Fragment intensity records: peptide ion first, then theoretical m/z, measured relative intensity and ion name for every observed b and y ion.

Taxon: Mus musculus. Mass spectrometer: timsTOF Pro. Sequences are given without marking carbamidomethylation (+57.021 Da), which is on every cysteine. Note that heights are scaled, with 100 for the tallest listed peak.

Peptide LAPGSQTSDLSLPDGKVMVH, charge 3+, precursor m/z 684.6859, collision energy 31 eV
{386.186, 27%} (y3)
{441.729, 74%} (y8²⁺)
{670.370, 37%} (y6)
{749.882, 20%} (y14²⁺)
{785.397, 49%} (y7)
{813.911, 73%} (y15²⁺)
{857.427, 78%} (y16²⁺)
{882.450, 52%} (y8)
{885.938, 59%} (y17²⁺)
{934.465, 100%} (y18²⁺)

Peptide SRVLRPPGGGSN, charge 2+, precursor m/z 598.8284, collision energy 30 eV
{391.157, 100%} (y5)
{585.263, 11%} (y7)
{612.394, 74%} (b5)
{709.447, 22%} (b6)
{741.364, 90%} (y8)
{854.448, 26%} (y9)
{953.516, 64%} (y10)

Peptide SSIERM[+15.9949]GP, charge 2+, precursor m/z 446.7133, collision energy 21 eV
{417.198, 44%} (b4)
{476.229, 61%} (y4)
{573.299, 58%} (b5)
{605.271, 78%} (y5)
{718.355, 100%} (y6)
{720.334, 37%} (b6)
{777.356, 48%} (b7)
{805.387, 30%} (y7)

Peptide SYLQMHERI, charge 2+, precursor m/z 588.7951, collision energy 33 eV
{364.187, 45%} (b3)
{417.246, 78%} (y3)
{492.245, 45%} (b4)
{554.305, 71%} (y4)
{685.345, 78%} (y5)
{813.404, 100%} (y6)
{889.387, 44%} (b7)
{926.488, 89%} (y7)

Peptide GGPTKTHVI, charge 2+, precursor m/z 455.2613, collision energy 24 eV
{313.151, 17%} (b4)
{368.229, 12%} (y3)
{441.246, 19%} (b5)
{469.277, 8%} (y4)
{542.293, 16%} (b6)
{597.372, 20%} (y5)
{679.352, 100%} (b7)
{698.420, 45%} (y6)
{778.421, 18%} (b8)
{795.472, 12%} (y7)
{852.494, 2%} (y8)

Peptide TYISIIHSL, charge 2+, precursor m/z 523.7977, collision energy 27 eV
{356.193, 60%} (y3)
{465.234, 42%} (b4)
{469.277, 41%} (y4)
{578.318, 64%} (b5)
{582.361, 28%} (y5)
{669.393, 90%} (y6)
{782.477, 100%} (y7)
{945.540, 38%} (y8)

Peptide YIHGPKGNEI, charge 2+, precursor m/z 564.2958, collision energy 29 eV
{414.214, 48%} (b3)
{432.209, 53%} (y4)
{471.235, 41%} (b4)
{560.304, 46%} (y5)
{568.288, 17%} (b5)
{657.357, 54%} (y6)
{714.378, 100%} (y7)
{753.404, 49%} (b7)
{851.437, 57%} (y8)
{867.447, 8%} (b8)
{996.490, 40%} (b9)

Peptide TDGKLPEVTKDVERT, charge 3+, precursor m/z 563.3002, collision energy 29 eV
{402.198, 52%} (b4)
{504.278, 100%} (y4)
{515.282, 40%} (b5)
{587.309, 52%} (y10²⁺)
{619.305, 82%} (y5)
{643.851, 73%} (y11²⁺)
{736.409, 83%} (y13²⁺)
{741.378, 34%} (b7)
{747.400, 77%} (y6)
{793.923, 50%} (y14²⁺)
{840.446, 46%} (b8)
{848.447, 86%} (y7)
{1076.558, 20%} (y9)

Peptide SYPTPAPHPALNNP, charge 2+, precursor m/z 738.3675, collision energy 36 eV
{348.155, 53%} (b3)
{449.203, 59%} (b4)
{457.241, 100%} (y4)
{617.293, 45%} (b6)
{625.330, 42%} (y6)
{851.405, 33%} (b8)
{859.442, 59%} (y8)
{930.479, 51%} (y9)
{1027.532, 81%} (y10)